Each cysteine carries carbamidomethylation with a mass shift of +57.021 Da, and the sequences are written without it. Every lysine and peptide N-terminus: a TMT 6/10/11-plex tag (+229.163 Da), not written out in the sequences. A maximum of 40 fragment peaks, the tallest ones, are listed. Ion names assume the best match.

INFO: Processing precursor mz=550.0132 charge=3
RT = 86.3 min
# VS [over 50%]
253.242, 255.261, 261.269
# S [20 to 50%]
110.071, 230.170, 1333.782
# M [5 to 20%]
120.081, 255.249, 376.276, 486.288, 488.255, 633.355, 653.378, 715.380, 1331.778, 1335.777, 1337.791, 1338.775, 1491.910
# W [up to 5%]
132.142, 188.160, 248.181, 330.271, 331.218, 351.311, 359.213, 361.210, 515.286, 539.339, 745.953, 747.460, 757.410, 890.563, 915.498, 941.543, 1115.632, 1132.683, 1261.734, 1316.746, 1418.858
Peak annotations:
m/z 376.276: y1
m/z 359.213: b1
m/z 488.255: b2
m/z 715.380: b4
m/z 915.498: b6
m/z 331.218: a1
m/z 230.170: tag ion
Putative peptide: EELNSLKK (0.90)
Modifications: only the fixed ones
Molecular formula: C65[13C]12H133N14[15N]3O21
Monoisotopic mass: 1647.0176 Da
Precursor mass error: +0.1 ppm
Matched intensity: 17%
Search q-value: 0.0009
Precursor neutral mass: 1647.018 Da

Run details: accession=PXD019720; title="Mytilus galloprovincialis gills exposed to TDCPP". Sample: Mytilus galloprovincialis. Digestion was done with trypsin. Spectra from LTQ Orbitrap Elite.